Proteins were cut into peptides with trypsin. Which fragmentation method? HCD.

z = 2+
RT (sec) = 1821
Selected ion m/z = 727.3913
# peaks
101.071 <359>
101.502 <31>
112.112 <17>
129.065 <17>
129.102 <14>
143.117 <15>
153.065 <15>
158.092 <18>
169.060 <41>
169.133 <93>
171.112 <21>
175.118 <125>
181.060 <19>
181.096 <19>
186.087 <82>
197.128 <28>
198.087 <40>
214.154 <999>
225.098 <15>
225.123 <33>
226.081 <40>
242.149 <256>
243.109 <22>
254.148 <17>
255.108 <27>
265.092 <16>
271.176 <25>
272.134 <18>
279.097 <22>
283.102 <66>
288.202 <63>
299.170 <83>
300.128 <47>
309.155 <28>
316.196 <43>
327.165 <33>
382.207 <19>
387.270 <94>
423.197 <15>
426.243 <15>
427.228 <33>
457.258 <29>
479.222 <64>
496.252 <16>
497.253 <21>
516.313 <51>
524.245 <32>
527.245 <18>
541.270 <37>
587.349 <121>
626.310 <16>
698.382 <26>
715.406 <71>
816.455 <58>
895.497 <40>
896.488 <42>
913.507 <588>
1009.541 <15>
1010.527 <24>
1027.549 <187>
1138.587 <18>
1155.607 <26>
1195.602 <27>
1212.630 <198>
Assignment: [Carbamidomethyl]-ALGQNPTQAEVLR (80%)
Assigned peaks:
214.154 a2
913.507 y8
101.071 a1
242.149 b2
1212.630 y11
1027.549 y9
175.118 y1
587.349 y5
387.270 y3
299.170 b3
186.087 internal GQ
715.406 y6
288.202 y2
816.455 y7
516.313 y4
300.128 internal GQN
896.488 y8-17
895.497 y8-18
541.270 b5
427.228 b4
327.165 internal PTQ
524.245 b5-17
457.258 y8(2+)
309.155 internal PTQ-18
1195.602 y11-17
1155.607 y10
698.382 y6-17
271.176 a3
1010.527 y9-17
243.109 internal QN
171.112 internal LG
158.092 y1-17
527.245 internal PTQAE
1138.587 y10-17
129.065 b1
626.310 internal PTQAEV
1009.541 y9-18
143.117 internal LG-28